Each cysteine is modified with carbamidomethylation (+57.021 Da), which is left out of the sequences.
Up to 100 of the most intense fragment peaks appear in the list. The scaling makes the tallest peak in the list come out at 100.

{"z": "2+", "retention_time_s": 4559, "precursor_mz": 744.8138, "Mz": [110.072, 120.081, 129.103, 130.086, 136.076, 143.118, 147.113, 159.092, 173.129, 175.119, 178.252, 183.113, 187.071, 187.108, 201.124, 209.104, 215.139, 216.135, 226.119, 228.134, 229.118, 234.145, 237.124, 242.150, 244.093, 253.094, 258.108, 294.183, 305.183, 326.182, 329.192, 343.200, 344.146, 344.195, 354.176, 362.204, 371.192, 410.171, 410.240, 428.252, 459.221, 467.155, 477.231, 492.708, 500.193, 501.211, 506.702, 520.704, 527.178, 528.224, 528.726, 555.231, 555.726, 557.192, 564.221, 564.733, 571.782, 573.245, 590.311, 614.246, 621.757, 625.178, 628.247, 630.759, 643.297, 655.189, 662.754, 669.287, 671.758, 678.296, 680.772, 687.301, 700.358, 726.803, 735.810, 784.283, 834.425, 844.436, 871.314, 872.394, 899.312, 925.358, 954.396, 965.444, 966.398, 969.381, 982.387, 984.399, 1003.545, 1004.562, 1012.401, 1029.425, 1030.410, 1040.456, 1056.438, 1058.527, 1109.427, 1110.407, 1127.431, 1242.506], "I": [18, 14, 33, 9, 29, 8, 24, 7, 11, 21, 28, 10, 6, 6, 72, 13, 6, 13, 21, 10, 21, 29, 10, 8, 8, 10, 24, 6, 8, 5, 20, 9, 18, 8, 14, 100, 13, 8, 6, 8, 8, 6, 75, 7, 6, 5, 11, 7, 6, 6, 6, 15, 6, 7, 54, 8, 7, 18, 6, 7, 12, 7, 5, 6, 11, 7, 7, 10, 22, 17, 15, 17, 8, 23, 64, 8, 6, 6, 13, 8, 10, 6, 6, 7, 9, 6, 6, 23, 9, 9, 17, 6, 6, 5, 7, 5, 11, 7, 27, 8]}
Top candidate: DLDASDMLIDGASK and a calcium ion in place of two protons (+37.947 Da), position not fixed by the fragments 90%
From protein: Copper amine oxidase-like protein (Moth_2343, Q2RG10) | Protein positions: 493-506
Fragment assignments:
362.204 → y4
477.231 → y5
201.124 → a2
735.810 → precursor-18^2
129.103 → y1-18
234.145 → y2
1127.431 → b10
147.113 → y1
984.399 → a9
229.118 → b2
344.146 → b3
573.245 → y11^2
678.296 → y13-18^2
1012.401 → b9
687.301 → y13^2
871.314 → a8
216.135 → y2-18
621.757 → y12-18^2
899.312 → b8
343.200 → y7-18^2
130.086 → y1-17
344.195 → y4-18
244.093 → int. DGA
305.183 → y3
459.221 → y5-18
564.733 → y11-17^2
1242.506 → y12-18
1056.438 → y10-18
655.189 → b6
187.071 → int. DA
630.759 → y12^2
590.311 → y6
528.726 → y10-18^2

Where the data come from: Derived from Moorella thermoacetica ATCC 39073. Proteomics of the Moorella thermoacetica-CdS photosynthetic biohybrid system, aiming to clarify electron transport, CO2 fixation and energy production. Sample details: strain: ATCC 39073. Proteins were subjected to digestion with trypsin. Data were collected with HCD fragmentation on Orbitrap Fusion Lumos.